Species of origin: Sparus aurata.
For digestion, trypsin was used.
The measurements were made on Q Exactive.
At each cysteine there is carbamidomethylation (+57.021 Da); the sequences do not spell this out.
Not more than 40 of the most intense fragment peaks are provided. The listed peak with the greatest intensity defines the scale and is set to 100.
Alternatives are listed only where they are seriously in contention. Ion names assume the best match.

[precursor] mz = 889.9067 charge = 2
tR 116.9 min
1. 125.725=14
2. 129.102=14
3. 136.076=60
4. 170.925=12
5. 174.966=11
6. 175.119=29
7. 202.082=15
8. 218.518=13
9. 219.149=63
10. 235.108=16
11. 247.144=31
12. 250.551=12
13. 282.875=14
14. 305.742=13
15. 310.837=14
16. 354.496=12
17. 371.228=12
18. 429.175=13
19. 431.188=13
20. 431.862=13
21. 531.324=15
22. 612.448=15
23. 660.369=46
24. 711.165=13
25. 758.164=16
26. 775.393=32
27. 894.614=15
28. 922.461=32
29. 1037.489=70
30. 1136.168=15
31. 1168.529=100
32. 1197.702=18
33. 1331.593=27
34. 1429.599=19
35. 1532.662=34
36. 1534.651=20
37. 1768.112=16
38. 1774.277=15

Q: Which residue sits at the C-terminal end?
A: Residue: arginine (R).

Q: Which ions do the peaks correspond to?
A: 175.119 (y1); 531.324 (y5); 660.369 (y6); 775.393 (y7); 922.461 (y8); 1037.489 (y9); 1168.529 (y10); 1331.593 (y11); 1532.662 (y13); 247.144 (b2); 431.188 (b4-NH3); 219.149 (a2); 202.082 (int(SN)); 235.108 (int(FS)); 136.076 (Imm-Y)

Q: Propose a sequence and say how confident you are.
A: {"VFSNYMDFDESGVLR": 0.99}

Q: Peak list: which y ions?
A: y1, y5, y6, y7, y8, y9, y10, y11 and y13.

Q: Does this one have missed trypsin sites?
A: Count: 0.